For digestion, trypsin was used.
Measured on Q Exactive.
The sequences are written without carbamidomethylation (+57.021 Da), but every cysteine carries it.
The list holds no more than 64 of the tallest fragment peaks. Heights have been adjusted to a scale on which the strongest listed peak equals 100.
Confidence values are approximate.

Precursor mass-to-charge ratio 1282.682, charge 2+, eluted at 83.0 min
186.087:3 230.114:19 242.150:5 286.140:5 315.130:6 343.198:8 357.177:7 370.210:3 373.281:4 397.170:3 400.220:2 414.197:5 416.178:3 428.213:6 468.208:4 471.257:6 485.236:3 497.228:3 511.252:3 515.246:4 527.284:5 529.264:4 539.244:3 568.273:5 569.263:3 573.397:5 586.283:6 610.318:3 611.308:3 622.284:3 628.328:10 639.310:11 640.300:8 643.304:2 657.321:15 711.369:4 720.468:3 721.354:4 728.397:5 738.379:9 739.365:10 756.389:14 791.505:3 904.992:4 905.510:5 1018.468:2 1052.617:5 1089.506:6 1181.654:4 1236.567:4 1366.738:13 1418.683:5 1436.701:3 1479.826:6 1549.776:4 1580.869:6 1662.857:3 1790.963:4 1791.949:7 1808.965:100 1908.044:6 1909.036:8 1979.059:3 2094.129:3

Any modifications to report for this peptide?
No, there is none to report.

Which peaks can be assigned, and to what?
186.087,int GQ
230.114,b2
242.150,int QL
286.140,int DAV
315.130,int QDA
343.198,b3
357.177,int LQD
370.210,int QLQ
373.281,y3
400.220,int TLGQ
414.197,int QDAV
428.213,int LQDA
471.257,b4
485.236,int QLQD
568.273,b5-18
569.263,b5-17
573.397,y5
586.283,b5
639.310,b6-18
640.300,b6-17
657.321,b6
720.468,y6
728.397,a7
738.379,b7-18
739.365,b7-17
756.389,b7
791.505,y7
904.992,y16(2+)
1052.617,y9
1181.654,y10
1366.738,y12
1479.826,y13
1580.869,y14
1790.963,y16-18
1791.949,y16-17
1808.965,y16
1908.044,y17
1909.036,y17 M+1
1979.059,y18

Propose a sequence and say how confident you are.
- TQLQDAVPMTLGQEFNAFSILLK, near certain

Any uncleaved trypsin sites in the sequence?
It has none.

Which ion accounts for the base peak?
The ion observed at m/z 1808.965 is y16. It represents the last 16 residues (PMTLGQEFNAFSILLK), charge 1+.